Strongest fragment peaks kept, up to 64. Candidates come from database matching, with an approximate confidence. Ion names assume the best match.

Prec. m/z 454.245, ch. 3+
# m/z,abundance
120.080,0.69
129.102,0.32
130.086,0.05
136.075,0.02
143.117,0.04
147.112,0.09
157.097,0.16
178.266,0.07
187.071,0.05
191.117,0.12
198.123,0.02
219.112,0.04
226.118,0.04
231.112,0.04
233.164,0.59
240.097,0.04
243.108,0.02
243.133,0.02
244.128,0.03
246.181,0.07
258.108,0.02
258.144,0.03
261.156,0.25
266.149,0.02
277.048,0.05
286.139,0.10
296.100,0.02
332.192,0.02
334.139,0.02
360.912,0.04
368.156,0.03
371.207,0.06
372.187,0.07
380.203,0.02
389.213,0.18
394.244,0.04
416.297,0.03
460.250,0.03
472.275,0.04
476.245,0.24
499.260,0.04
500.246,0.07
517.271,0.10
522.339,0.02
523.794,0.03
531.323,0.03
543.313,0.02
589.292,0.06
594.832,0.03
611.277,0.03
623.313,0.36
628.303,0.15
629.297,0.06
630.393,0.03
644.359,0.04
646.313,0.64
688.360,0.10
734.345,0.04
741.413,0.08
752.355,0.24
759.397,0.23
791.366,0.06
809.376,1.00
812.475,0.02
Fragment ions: y(1)-18 (129.102); y(1)-17 (130.086); y(1) (147.112); b(2)-98 (198.123); y(2) (246.181); b(2) (296.100); y(7)^2 (371.207); b(4)-98 (394.244); y(4) (472.275); b(5)-98 (522.339); y(5) (543.313); y(6) (644.359); y(7) (741.413)
Sequences that fit:
- KS[+79.9663]PVKPTAPEVK: less likely, 35%

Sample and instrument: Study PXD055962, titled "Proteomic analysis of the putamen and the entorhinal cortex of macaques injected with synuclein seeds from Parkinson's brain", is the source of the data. For digestion, trypsin was used. Recorded with HCD fragmentation (instrument: Orbitrap Fusion Lumos).